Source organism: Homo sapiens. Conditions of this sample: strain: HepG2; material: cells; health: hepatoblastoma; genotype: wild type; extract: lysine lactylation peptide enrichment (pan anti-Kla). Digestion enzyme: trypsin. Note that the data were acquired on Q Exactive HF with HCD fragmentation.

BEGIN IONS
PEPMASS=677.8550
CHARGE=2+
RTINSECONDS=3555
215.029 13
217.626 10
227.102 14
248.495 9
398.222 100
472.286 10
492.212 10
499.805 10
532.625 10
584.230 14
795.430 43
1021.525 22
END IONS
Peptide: YGIPEPPEPK(+72.02)R
Estimated confidence: uncertain, 40%
Neutral mass: 1353.695 Da
Peak identities: 472.29: y3, 795.43: y6, 398.22: y6(2+), 1021.53: y8, 227.10: internal PE